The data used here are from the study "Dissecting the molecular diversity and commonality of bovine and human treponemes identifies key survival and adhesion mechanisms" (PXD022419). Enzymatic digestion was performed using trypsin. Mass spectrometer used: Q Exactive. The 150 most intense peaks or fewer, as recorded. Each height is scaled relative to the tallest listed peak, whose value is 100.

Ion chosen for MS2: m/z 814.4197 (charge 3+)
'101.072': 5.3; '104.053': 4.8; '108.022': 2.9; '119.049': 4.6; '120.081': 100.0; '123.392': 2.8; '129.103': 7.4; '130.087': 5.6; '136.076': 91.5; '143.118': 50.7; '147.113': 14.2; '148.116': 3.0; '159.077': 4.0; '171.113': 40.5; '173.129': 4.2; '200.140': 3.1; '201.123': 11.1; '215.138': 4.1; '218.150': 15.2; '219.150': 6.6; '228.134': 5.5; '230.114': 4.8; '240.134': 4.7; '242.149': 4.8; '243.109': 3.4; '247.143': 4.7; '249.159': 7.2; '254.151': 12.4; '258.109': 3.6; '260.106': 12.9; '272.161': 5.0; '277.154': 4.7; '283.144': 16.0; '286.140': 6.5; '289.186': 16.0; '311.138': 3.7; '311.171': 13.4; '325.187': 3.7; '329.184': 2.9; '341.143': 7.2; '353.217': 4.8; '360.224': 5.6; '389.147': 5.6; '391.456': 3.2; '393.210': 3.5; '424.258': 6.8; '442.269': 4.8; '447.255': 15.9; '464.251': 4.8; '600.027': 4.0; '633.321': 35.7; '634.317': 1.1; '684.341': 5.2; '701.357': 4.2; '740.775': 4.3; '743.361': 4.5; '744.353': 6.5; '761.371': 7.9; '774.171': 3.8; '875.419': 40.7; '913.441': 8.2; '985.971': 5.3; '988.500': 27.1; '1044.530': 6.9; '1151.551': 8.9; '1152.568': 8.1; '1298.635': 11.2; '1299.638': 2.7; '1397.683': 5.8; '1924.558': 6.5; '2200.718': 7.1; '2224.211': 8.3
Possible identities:
  AVASLMQETLVFYLNQGESAAAK (99%)
Chemical formula: C108H173N27O35S
Error: +2.6 ppm
Matched intensity: 86%
Backbone bonds with an ion: 17 of 22
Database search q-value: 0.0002
Source protein: L-seryl-tRNA(Sec) selenium transferase (selA, S6A1R4)
Protein positions: 323-345
Residues whose order the peaks leave open: A1-V2, M6-Q7, E8-L10, G17-E18
Labelled peaks: 101.072 = immonium Q; 104.053 = immonium M; 120.081 = immonium F; 129.103 = y1-H2O+; 130.087 = y1-NH3+; 136.076 = immonium Y; 143.118 = a2+; 147.113 = y1+; 148.116 = y1+ isotope; 159.077 = internal-AS; 171.113 = b2+; 200.140 = y2-H2O+; 201.123 = y2-NH3+; 215.138 = internal-TL; 218.150 = y2+; 219.150 = internal-VF-CO; 228.134 = internal-LN; 230.114 = internal-SAA; 242.149 = b3+; 243.109 = internal-NQ; 247.143 = internal-VF; 249.159 = internal-YL-CO; 258.109 = internal-QE; 260.106 = internal-MQ; 272.161 = y3-NH3+; 277.154 = internal-YL; 283.144 = internal-FY-CO; 289.186 = y3+; 311.138 = internal-FY; 311.171 = b4-H2O+; 329.184 = b4+; 360.224 = y4+; 389.147 = internal-MQE; 424.258 = b5-H2O+; 442.269 = b5+; 447.255 = y5+; 633.321 = y7+; 684.341 = b7-NH3+; 701.357 = b7+; 743.361 = y8-H2O+; 744.353 = y8-NH3+; 761.371 = y8+; 875.419 = y9+; 913.441 = b9-H2O+; 988.500 = y10+; 1044.530 = b10+; 1151.551 = y11+; 1298.635 = y12+; 1299.638 = y12+ isotope; 1397.683 = y13+